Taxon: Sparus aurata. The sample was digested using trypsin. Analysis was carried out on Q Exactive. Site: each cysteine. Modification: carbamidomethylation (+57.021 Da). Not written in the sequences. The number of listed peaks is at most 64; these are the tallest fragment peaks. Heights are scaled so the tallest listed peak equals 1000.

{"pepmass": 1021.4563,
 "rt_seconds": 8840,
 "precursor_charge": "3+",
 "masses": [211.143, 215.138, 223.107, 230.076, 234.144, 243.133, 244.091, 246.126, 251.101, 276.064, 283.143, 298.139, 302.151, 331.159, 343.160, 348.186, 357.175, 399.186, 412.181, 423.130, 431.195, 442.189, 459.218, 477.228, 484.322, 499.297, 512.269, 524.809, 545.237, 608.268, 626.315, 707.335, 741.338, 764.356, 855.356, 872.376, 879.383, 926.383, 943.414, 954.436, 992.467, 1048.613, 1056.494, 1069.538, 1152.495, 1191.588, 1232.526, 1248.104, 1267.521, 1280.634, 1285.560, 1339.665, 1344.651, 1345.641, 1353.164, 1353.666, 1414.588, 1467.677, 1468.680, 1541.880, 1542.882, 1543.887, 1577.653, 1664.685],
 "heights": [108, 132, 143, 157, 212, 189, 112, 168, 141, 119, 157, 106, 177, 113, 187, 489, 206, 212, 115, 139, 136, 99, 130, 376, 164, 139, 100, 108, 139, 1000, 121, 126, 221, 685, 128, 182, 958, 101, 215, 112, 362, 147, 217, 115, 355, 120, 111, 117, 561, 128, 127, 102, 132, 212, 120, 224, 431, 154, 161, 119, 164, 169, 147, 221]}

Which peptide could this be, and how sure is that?
GMLENPTEAINDLSYFDCIDGVMENSK
How sure: 99%
Other possibilities: none

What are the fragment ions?
y5: 608.268
y8: 879.383
y7: 764.356
y11: 1267.521
y3: 348.186
y12: 1414.588
y4: 477.228
y9: 992.467
y10: 1152.495
y14: 1664.685
b10: 1056.494
b9: 943.414
int PTEA: 399.186
y2: 234.144
int LEN: 357.175
int LE: 243.133
int IND: 343.160
b8: 872.376
b3: 302.151
b14-H2O iso1: 1468.680
int ND: 230.076
b14-H2O: 1467.677
y13: 1577.653
int SY-CO: 223.107
int SY: 251.101
int FDC: 423.130
b5: 545.237
b4: 431.195
int LE-CO: 215.138
y4-H2O: 459.218
b8-NH3: 855.356
b12: 1285.560
y6: 707.335
int PTEAIN: 626.315
int DC: 276.064
y3-NH3: 331.159
int EN: 244.091
b9-NH3: 926.383
int PTEAI: 512.269
int ENPT: 442.189

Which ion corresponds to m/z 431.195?
The peak at m/z 431.195 is b4: the first 4 residues (GMLE), charge 1+.